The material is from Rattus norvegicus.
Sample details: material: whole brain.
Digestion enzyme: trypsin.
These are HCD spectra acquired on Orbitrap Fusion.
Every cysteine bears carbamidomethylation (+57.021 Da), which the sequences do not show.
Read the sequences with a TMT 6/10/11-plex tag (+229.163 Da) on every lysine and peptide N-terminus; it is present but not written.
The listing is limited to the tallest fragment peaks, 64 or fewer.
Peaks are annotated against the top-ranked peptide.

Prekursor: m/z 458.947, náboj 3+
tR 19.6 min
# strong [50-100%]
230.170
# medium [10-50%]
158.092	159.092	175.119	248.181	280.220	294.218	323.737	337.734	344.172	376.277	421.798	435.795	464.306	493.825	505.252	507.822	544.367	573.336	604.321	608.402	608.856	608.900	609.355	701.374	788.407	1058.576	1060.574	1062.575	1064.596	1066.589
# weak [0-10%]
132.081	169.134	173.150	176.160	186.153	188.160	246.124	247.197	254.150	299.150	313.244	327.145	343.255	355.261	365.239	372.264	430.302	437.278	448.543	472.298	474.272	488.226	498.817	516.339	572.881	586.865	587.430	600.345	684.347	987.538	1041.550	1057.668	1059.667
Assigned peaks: 175.119 y1 | 505.252 y4 | 604.321 y5 | 701.374 y6 | 788.407 y7 | 587.430 b1 | 294.218 b1²⁺ | 337.734 b2²⁺ | 435.795 b4²⁺ | 464.306 b5²⁺ | 507.822 b6²⁺ | 158.092 y1-NH3 | 344.172 y2-NH3 | 488.226 y4-NH3 | 684.347 y6-NH3 | 498.817 b6-H2O²⁺ | 254.150 PVG internal | 159.092 immonium W | 230.170 tag ion
Ranking:
1) KSPVGSWR (almost certain, 99%)
Mods: only the fixed ones; Calculated monoisotopic mass: 1373.8185 Da; Bond coverage: 7 of 7; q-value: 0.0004; Precursor neutral mass: 1373.819 Da; Order not shown by the fragments: none